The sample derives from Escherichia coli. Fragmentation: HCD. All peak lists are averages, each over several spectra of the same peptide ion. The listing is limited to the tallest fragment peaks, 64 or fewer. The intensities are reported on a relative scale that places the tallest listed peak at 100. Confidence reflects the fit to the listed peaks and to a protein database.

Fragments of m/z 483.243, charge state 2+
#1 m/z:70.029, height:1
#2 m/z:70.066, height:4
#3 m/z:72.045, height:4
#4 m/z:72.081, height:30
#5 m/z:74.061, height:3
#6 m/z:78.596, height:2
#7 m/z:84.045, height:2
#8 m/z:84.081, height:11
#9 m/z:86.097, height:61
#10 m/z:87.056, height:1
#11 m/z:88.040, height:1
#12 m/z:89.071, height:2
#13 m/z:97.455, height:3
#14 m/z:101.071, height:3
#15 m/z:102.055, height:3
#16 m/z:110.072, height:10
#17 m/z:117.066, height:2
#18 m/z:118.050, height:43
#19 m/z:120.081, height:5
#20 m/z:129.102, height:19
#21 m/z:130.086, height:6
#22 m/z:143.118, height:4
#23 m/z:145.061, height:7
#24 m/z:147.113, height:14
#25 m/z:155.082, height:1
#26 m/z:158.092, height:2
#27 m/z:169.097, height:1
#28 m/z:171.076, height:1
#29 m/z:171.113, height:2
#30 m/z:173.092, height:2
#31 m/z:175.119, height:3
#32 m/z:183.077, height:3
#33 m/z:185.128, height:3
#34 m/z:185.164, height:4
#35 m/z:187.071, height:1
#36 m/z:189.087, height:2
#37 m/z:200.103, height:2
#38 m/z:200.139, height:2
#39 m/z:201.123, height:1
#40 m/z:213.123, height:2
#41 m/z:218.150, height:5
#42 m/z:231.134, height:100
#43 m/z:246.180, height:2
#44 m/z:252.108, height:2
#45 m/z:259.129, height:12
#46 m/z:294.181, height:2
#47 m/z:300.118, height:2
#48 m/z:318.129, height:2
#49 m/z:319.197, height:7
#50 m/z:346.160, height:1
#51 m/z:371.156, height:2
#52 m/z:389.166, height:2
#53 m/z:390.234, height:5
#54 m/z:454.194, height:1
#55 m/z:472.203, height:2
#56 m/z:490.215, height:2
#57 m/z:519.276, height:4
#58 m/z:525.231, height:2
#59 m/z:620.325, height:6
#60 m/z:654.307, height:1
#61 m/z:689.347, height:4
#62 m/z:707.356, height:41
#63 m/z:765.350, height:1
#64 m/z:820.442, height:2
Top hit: [Carboxymethyl]-SLSTEATAK
Reliability: 0.99
Modifications: carboxymethylation on the N-terminus; Chemical formula: C39H68N10O18; Calculated monoisotopic mass: 964.4713 Da; Share of listed intensity explained: 75%; Residues the ladder does not order: none
Assigned peaks: 74.061 immonium T, 84.045 immonium E-H2O, 84.081 immonium K-NH3, 86.097 immonium L/I, 102.055 immonium E, 118.050 a1, 129.102 y1-H2O, 130.086 y1-NH3, 147.113 y1, 155.082 internal AT-H2O, 171.076 internal ST-H2O, 173.092 internal AT, 189.087 internal ST, 200.139 y2-H2O, 201.123 y2-NH3, 218.150 y2, 231.134 a2, 259.129 b2, 300.118 internal STE-H2O, 318.129 internal STE, 319.197 y3, 346.160 b3, 389.166 internal STEA, 390.234 y4, 519.276 y5, 620.325 y6, 689.347 y7-H2O, 707.356 y7, 820.442 y8